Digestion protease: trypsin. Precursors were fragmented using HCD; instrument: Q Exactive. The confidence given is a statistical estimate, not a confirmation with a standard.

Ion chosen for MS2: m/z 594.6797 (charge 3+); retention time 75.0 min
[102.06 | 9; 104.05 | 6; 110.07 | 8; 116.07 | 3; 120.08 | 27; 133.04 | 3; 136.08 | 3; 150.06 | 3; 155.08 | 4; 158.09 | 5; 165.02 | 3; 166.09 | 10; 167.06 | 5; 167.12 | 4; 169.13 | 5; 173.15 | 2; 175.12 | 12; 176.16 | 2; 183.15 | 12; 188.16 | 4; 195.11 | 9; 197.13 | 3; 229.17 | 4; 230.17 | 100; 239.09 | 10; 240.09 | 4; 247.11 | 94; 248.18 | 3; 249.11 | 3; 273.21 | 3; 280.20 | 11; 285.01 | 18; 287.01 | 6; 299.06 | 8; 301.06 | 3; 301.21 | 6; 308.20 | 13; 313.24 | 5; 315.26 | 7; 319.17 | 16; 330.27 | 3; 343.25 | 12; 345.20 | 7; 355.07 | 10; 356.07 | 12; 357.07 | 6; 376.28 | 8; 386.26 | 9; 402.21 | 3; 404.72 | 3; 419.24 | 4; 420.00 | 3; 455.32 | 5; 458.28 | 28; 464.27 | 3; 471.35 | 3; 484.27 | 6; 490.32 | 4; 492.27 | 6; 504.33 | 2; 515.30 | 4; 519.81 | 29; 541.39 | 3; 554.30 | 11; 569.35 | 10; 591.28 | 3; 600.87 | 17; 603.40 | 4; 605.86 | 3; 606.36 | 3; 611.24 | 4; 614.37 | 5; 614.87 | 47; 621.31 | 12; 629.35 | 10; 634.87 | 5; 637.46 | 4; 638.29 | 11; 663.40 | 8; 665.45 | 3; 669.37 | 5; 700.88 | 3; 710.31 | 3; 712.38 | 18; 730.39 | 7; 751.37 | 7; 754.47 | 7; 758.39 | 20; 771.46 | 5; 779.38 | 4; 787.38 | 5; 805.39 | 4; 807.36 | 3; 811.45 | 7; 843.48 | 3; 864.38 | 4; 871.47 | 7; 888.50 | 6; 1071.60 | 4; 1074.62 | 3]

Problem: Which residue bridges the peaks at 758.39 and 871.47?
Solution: The peaks are 113.08 apart, matching leucine or isoleucine (L/I) with residue mass 113.08.

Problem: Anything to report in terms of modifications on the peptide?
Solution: Yes, the peptide carries a TMT 6/10/11-plex tag on the N-terminus and a TMT 6/10/11-plex tag on K7.

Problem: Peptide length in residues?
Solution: Residue count: 12.

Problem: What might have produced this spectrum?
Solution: [TMT6plex]-LDGNEIK[TMT6plex]PPIPM 99%

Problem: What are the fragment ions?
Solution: 150.06 y1 +M, 247.11 y2 +P, 554.30 y5 +PPI, 343.25 b1 +[TMT6plex]-L, 458.28 b2 +D, 515.30 b3 +G, 629.35 b4 +N, 758.39 b5 +E, 871.47 b6 +I, 614.87 b7 2+ +K[TMT6plex], 663.40 b8 2+ +P, 605.86 b7-H2O 2+, 606.36 b7-NH3 2+, 315.26 a1, 730.39 a5, 843.48 a6, 308.20 int PPI, 665.45 int IK[TMT6plex]PP, 102.06 imm. E, 104.05 imm. M, 230.17 cleaved tag

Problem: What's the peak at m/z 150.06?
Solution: It is y1 at m/z 150.06: the last residue (M), charge 1+.

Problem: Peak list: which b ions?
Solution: b1, b2, b3, b4, b5, b6, b7 and b8.

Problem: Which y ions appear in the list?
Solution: y1, y2 and y5.

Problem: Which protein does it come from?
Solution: Keratocan (KERA, O60938), residues 327 to 338.